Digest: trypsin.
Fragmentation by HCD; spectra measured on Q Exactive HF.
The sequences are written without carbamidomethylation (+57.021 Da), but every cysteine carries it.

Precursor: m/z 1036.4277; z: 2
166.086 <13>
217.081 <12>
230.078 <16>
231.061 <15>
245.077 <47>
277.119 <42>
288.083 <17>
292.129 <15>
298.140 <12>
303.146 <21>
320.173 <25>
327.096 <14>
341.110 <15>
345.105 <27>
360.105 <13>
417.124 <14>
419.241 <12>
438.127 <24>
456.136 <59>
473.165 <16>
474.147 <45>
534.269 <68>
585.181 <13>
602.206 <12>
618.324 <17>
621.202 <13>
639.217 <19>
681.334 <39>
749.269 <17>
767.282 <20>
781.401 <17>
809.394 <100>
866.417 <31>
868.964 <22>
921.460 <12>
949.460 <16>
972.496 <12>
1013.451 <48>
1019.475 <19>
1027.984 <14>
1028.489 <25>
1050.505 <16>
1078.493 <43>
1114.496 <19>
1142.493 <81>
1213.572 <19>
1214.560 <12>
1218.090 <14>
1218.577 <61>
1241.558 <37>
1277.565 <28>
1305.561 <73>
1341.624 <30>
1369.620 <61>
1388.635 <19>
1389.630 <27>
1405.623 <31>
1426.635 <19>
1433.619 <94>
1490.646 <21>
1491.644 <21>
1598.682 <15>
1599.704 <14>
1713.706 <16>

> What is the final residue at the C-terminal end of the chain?
Phenylalanine, symbol F.

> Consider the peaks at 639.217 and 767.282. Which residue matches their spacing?
That is a gap of 128.065, so it matches glutamine (Q) (residue mass 128.059).

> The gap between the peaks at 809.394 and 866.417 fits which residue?
They sit 57.023 apart, and that matches glycine (G) (residue mass 57.021).

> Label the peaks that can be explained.
y1 +F 166.086
y6 639.217
y7 +Q 767.282
b2 +YR 320.173
b3 +V 419.241
b4 +D 534.269
b5 +F 681.334
b6 +Q 809.394
b7 +G 866.417
b8 +M[+15.9949] 1013.451
b9 +E 1142.493
b10 +Y 1305.561
b11 +Q 1433.619
b12 +G 1490.646
y2-H2O 277.119
y7-H2O 749.269
b2-NH3 303.146
b8-CH4SO 949.460
b9-CH4SO 1078.493
b10-CH4SO 1241.558
b11-CH4SO 1369.620
b12-CH4SO 1426.635
b14-CH4SO 1598.682
b15-CH4SO 1713.706
a6 781.401
a9 1114.496
a10 1277.565
a11 1405.623
int DE-CO 217.081
int GGD 230.078
int DD 231.061
int DE 245.077
int GDD 288.083
int YQ 292.129
int GGDD 345.105
int DDE 360.105
int GDDE 417.124
b12 isotope 1491.644

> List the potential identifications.
1. YRVDFQGM[+15.9949]EYQGGDDEF - 99%

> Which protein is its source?
Eukaryotic peptide chain release factor subunit 1 (ETF1, P62495), residues 415 to 431.